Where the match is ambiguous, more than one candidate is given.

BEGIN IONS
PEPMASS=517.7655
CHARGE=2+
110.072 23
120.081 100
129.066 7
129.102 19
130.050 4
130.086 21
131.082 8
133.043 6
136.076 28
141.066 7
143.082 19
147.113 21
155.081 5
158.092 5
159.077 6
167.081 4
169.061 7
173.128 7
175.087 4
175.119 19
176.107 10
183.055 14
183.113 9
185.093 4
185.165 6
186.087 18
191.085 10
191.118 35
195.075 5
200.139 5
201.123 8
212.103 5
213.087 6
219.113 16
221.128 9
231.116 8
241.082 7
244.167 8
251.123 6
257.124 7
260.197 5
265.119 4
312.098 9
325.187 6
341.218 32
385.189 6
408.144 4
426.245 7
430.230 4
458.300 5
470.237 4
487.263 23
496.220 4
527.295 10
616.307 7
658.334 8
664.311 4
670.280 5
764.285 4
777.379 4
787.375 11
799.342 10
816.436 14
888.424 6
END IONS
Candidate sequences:
1. FASLEPSQR, probability 70%
Precursor neutral mass: 1033.516 Da
Interpreted peaks: F immonium 120.08, a(2)+ 191.12, y(4)+ 487.26, y(1)+ 175.12, b(2)+ 219.11, y(5)+ 616.31, y(1)-NH3+ 158.09, y(4)-NH3+ 470.24

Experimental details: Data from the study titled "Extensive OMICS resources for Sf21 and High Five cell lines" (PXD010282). The study covers Spodoptera frugiperda and Trichoplusia ni. Conditions of this sample: strain: Sf21; material: cells; extract: tryptic peptides, high pH reversed-phase prefractionated; method: MaxQuant Andromeda peak list, HCD FTMS. Protein cleavage by trypsin. Fragment peaks have been charge-reduced to 1+ wherever their charge could be determined.